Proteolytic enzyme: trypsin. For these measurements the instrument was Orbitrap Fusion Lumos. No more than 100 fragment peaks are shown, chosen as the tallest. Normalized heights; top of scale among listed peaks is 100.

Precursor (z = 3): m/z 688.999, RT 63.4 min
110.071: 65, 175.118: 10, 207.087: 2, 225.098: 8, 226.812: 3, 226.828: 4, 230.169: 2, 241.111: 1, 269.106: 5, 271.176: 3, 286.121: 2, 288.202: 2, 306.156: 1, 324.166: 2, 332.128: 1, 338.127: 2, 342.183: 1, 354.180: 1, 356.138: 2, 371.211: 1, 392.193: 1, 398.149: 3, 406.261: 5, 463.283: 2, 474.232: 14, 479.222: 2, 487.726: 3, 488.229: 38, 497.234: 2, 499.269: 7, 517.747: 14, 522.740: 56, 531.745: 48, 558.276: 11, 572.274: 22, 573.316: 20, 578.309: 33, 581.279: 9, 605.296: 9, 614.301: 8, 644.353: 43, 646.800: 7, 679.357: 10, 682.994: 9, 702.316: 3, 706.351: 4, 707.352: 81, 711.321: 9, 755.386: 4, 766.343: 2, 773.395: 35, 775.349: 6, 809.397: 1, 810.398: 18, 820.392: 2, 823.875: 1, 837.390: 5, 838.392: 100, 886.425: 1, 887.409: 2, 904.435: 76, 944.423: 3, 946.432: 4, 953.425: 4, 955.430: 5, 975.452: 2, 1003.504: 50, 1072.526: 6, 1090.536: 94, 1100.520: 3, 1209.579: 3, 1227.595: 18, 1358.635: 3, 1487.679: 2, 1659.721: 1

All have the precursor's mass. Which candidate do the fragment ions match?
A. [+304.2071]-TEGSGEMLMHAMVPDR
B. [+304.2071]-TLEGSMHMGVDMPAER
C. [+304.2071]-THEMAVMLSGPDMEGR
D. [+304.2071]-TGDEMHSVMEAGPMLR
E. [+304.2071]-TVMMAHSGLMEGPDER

D

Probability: 99%
Peaks accounted for: 838.392 = b5, 1090.536 = y10, 707.352 = b4, 904.435 = y8, 110.071 = imm. H, 522.740 = b7-H2O²⁺, 1003.504 = y9, 531.745 = b7²⁺, 644.353 = y6, 488.229 = b6²⁺, 773.395 = y7, 578.309 = b3, 572.274 = b8-H2O²⁺, 573.316 = y5, 810.398 = a5, 1227.595 = y11, 175.118 = y1, 679.357 = a4, 682.994 = p-H2O³⁺, 581.279 = b8²⁺, 711.321 = b10²⁺, 605.296 = y11-H2O²⁺, 225.098 = HS internal, 614.301 = y11²⁺, 499.269 = y4-NH3, 646.800 = b9²⁺, 1072.526 = y10-H2O, 775.349 = b12²⁺, 269.106 = MH internal, 406.261 = b1, 755.386 = y7-H2O, 1209.579 = y11-H2O, 1358.635 = y12, 702.316 = b10-H2O²⁺, 398.149 = EMH internal, 271.176 = y2-NH3, 766.343 = b12-H2O²⁺, 207.087 = HS-H2O internal, 975.452 = b6, 479.222 = b6-H2O²⁺, 338.127 = MHS-H2O internal, 288.202 = y2, 356.138 = MHS internal, 1487.679 = y13, 463.283 = b2, 324.166 = HSV internal, 286.121 = GPM internal, 887.409 = y8-NH3, 241.111 = MH-CO internal, 1659.721 = y15, 306.156 = HSV-H2O internal, 823.875 = b13²⁺, 886.425 = y8-H2O, 342.183 = PML internal, 332.128 = MEA internal